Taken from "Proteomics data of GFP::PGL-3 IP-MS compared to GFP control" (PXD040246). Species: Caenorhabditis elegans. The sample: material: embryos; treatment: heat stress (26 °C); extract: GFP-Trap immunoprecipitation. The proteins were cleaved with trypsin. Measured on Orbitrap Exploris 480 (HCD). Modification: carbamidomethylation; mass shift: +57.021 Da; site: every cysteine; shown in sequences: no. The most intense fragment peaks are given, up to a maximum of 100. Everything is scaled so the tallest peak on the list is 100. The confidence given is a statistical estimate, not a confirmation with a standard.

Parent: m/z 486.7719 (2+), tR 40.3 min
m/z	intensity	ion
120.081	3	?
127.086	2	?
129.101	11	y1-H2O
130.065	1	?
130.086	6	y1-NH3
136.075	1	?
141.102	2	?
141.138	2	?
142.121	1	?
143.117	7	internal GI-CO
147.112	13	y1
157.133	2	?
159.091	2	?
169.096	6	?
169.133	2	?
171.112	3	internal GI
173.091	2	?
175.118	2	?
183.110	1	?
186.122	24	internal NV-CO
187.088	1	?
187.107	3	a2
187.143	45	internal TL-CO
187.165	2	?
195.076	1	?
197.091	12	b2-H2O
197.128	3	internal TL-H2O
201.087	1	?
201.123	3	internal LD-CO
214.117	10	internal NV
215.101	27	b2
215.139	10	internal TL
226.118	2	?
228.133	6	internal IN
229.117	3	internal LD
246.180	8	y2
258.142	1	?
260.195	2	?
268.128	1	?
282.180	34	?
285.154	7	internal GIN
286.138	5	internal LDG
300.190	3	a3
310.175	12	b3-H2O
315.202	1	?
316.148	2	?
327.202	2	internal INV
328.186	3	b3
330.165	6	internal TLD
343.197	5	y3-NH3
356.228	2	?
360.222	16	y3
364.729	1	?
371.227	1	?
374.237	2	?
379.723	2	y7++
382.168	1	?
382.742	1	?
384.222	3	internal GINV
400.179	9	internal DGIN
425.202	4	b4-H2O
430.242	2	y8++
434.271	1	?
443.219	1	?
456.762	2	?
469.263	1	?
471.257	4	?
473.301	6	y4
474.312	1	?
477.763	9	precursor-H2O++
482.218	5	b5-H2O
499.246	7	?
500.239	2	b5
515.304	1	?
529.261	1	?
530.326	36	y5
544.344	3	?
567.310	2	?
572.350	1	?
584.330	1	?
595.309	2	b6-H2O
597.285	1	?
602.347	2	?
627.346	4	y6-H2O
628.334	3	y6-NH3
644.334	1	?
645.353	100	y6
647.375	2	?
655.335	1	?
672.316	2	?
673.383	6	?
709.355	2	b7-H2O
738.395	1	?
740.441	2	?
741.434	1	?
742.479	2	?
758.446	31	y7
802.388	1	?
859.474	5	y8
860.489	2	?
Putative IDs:
* (+42.01)-ATLDGINVK (0.99)
Mods: acetylation on the N-terminus
Formula: C42H73N11O15
Matched intensity: 78%
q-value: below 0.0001
Protein: RuvB-like 2 (ruvb-2, Q9GZH2)
Protein positions: 2-10
Neutral mass: 971.529 Da